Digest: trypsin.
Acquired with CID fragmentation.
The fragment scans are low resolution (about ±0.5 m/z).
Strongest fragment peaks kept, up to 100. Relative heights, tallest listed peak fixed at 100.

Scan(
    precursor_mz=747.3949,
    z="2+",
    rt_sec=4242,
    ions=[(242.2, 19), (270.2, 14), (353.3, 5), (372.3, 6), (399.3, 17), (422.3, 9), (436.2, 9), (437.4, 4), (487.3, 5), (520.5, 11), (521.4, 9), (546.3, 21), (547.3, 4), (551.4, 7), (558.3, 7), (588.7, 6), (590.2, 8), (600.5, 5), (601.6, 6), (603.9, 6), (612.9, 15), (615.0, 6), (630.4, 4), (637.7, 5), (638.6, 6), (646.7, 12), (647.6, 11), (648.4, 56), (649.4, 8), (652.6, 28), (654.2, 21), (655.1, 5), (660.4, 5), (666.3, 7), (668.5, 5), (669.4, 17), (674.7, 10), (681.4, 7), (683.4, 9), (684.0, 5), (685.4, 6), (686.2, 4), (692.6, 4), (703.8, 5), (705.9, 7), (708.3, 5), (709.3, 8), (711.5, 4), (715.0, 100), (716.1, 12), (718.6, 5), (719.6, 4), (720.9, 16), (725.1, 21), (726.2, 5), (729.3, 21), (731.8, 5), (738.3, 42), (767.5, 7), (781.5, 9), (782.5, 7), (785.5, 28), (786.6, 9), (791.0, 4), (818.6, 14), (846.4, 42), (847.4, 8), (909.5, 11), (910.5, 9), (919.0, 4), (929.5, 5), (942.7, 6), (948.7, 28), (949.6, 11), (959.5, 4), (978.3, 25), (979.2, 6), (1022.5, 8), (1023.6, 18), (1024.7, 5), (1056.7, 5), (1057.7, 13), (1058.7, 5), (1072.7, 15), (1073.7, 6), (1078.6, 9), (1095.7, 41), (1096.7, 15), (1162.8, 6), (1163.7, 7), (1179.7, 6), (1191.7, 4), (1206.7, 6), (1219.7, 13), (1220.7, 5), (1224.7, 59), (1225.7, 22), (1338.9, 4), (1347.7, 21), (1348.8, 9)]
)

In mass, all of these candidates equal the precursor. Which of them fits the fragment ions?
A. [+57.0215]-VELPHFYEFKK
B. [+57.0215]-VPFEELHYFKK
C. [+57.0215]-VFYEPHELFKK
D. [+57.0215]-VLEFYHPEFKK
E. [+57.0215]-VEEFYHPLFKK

Pick D, [+57.0215]-VLEFYHPEFKK. Tally of matched b and y ions: 9 for A, 8 for B, 7 for C, 18 for D and 8 for E.

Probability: 85%
Fragment matches:
ion	m/z
a2	242.2
b2	270.2
b3	399.3
y3	422.3
b4	546.3
b4 13C	547.3
y4	551.4
y9 2+	612.9
y5-H2O	630.4
y5	648.4
y5 13C	649.4
y10 2+	669.4
b10 2+	674.7
a5	681.4
b5	709.3
p-H2O 2+	738.3
y6-H2O	767.5
y6	785.5
y6 13C	786.6
b6	846.4
b6 13C	847.4
y7	948.7
y7 13C	949.6
b8	1072.7
b8 13C	1073.7
y8-NH3	1078.6
y8	1095.7
y8 13C	1096.7
y9-H2O	1206.7
b9	1219.7
b9 13C	1220.7
y9	1224.7
y9 13C	1225.7
b10	1347.7
b10 13C	1348.8